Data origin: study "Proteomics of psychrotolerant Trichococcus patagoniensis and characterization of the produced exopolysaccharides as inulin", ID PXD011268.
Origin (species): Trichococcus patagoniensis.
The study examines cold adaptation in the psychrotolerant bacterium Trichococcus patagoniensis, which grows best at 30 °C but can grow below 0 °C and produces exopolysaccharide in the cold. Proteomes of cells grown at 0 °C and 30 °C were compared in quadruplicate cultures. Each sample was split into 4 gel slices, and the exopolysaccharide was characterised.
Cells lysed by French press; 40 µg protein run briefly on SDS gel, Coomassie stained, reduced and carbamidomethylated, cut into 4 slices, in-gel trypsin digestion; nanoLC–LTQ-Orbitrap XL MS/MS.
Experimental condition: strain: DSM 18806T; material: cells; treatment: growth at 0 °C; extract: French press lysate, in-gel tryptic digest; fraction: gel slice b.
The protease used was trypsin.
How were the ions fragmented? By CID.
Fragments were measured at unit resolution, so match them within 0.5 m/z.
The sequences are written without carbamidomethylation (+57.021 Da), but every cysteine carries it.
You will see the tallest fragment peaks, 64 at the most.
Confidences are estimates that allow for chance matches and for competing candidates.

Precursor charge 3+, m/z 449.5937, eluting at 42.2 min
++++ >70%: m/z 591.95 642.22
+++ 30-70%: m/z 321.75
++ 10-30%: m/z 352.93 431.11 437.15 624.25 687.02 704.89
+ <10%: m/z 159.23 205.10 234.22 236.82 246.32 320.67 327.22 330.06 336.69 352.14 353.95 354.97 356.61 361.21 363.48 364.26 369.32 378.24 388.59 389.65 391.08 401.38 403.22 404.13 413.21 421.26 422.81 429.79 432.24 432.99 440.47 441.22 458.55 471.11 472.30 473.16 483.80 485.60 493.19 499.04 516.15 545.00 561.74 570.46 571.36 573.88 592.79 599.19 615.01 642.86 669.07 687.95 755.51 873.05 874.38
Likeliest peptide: TDEFVLPSVIVK - 99%
Calculated mass: 1345.7493 Da
Bonds covered: 3 of 11
From protein: 2,3-bisphosphoglycerate-independent phosphoglycerate mutase (gpmI, A0A2T5IN72)
Protein's organism: Trichococcus patagoniensis
Order not fixed by the main ion series: T1-V5, S8-K12
What each peak is: y6^2 321.75; b6^2 352.93; y7^2 378.24; y5 545.00; b5 591.95; b5 M+1 592.79; y6-18 624.25; y6 642.22; b6-18 687.02; b6-18 M+1 687.95; b6 704.89